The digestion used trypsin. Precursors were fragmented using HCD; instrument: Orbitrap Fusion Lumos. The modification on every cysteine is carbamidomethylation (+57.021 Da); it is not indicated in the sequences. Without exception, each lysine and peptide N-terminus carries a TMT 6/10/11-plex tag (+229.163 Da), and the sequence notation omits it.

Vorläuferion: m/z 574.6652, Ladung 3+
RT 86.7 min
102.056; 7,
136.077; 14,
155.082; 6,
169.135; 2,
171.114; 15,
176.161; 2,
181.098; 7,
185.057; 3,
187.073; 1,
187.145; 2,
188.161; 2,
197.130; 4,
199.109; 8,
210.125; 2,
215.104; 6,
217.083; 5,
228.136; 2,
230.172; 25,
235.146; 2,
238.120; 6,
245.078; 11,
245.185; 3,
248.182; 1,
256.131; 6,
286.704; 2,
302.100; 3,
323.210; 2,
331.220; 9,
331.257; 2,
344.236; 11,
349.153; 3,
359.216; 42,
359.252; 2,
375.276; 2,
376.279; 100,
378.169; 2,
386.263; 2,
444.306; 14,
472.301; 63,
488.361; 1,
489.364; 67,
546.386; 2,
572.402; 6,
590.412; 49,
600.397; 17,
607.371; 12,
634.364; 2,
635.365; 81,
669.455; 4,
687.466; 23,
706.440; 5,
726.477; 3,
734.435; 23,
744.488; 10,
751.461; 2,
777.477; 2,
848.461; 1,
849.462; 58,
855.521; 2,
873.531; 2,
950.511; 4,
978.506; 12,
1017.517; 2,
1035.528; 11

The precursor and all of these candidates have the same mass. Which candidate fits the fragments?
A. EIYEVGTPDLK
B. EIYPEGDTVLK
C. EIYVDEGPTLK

Chosen: C (EIYVDEGPTLK). Matched b and y ions stand at 6 for A, 6 for B and 15 for C.

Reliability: 0.99
Annotation:
376.28	y1 +K
489.36	y2 +L
245.19	y2++
590.41	y3 +T
687.47	y4 +P
344.24	y4++
744.49	y5 +G
873.53	y6 +E
359.22	b1 +E
472.30	b2 +I
635.37	b3 +Y
734.44	b4 +V
849.46	b5 +D
978.51	b6 +E
1035.53	b7 +G
359.25	y1-NH3
572.40	y3-H2O
286.70	y3-H2O++
669.46	y4-H2O
726.48	y5-H2O
855.52	y6-H2O
1017.52	b7-H2O
331.22	a1
444.31	a2
607.37	a3
706.44	a4
950.51	a6
155.08	internal-GP
171.11	internal-PT-CO
181.10	internal-PT-H2O
187.07	internal-EG
199.11	internal-PT
215.10	internal-VD
217.08	internal-DE-CO
238.12	internal-GPT-H2O
245.08	internal-DE
256.13	internal-GPT
302.10	internal-DEG
378.17	internal-YVD
102.06	imm E
136.08	imm Y
230.17	cleaved tag